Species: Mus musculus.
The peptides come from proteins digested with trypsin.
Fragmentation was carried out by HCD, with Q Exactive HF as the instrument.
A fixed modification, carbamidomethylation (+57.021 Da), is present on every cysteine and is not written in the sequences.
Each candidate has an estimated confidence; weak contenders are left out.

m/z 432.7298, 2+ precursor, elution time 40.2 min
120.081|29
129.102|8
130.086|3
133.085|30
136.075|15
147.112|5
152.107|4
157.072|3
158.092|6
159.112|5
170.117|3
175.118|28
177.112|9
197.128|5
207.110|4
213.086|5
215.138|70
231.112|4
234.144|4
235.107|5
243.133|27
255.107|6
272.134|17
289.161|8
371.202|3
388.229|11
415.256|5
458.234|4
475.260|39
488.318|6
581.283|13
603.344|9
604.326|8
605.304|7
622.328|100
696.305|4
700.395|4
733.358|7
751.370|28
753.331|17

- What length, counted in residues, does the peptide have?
  Peptide length = 7 residues.

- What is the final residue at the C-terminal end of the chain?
  R, arginine.

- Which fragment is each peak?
  622.328: y5, 215.138: a2, 475.260: y4, 120.081: immonium F, 751.370: y6, 175.118: y1, 243.133: b2, 272.134: y2-NH3, 388.229: y3, 289.161: y2, 605.304: y5-NH3, 733.358: y6-H2O, 158.092: y1-NH3, 235.107: int. FS, 458.234: y4-NH3, 207.110: int. FS-CO, 371.202: y3-NH3

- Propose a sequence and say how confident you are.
  LEFSVNR - confident

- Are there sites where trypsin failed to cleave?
  Zero.

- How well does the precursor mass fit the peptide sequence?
  Since the calculated m/z is 432.7323, the error works out to -5.9 ppm.

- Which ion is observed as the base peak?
  m/z 622.328, ion y5, the last 5 residues (FSVNR), charge 1+.